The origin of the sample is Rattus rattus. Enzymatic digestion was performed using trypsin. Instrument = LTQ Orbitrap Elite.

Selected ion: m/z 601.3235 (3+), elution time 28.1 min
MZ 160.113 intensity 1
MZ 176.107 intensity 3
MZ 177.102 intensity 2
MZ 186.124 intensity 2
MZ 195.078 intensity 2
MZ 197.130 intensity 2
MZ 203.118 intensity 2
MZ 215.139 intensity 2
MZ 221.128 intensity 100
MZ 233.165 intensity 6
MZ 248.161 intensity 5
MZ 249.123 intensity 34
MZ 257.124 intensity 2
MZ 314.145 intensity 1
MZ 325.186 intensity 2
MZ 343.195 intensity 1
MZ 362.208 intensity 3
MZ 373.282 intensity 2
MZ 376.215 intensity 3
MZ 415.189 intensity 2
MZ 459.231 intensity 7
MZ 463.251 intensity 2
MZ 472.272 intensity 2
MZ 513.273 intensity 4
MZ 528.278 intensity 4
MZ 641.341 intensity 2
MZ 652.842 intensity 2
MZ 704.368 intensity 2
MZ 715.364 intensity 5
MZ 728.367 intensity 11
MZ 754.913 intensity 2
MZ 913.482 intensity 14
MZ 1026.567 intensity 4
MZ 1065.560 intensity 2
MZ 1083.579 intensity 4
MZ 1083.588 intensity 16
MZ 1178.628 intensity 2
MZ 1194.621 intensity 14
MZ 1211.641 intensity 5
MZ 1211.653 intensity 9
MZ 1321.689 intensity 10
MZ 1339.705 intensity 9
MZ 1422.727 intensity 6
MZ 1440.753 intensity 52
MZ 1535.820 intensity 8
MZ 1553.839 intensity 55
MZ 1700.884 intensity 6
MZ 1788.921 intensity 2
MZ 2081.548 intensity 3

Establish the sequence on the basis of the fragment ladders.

Neutral mass 1800.949 Da (precursor m/z 601.3235, 3+).

y series (read from the C-terminus; start 19.018, water plus a proton):
y2 248.161: +229.143 = a gap that fits K + T (order open)
y3 376.215: +128.054 = Q
y4 513.273: +137.058 = H
y5 641.341: +128.068 = Q
y6 728.367: +87.026 = S
y7 913.482: +185.115 = K(+57.02)
y8 1026.567: +113.085 = L/I
y9 1083.588: +57.021 = G
y10 1211.653: +128.065 = Q
y11 1339.705: +128.052 = Q
y12 1440.753: +101.048 = T
y13 1553.839: +113.086 = L/I
Subtract the last y ion from the whole peptide (MH+): 248.12 = a gap that fits F + T (order open)

The b series is read from the N-terminus and starts from a proton (1.007):
b2 249.123: +248.116 = a gap that fits F + T (order open)
b3 362.208: +113.085 = L/I
b4 463.251: +101.043 = T

Together the steps give [gap 248.116]LTQQGLK[Carbamidomethyl]SQHQ[gap 229.143], with each open stretch written as its mass. Leu and Ile weigh the same, so both are written L.

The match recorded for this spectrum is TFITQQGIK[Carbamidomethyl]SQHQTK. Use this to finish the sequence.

TF weighs 248.116, for the gap of 248.116.
TK weighs 229.143, for the gap of 229.143.
Its calculated mass is 1800.948 Da, and the precursor gives 1800.949.

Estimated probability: 90%
Fragment annotation: {"221.128": "a2", "1553.839": "y13", "1440.753": "y12", "249.123": "b2", "1083.588": "y9", "913.482": "y7", "1194.621": "y10-NH3", "728.367": "y6", "1321.689": "y11-H2O", "1339.705": "y11", "1211.653": "y10", "1535.820": "y13-H2O", "1422.727": "y12-H2O", "1700.884": "y14", "248.161": "y2", "513.273": "y4", "1026.567": "y8", "362.208": "b3", "376.215": "y3", "215.139": "int IT", "325.186": "int ITQ-H2O", "1065.560": "y9-H2O", "257.124": "int QQ", "415.189": "int TQQG", "641.341": "y5", "197.130": "int IT-H2O", "463.251": "b4", "314.145": "int QQG", "343.195": "int ITQ"}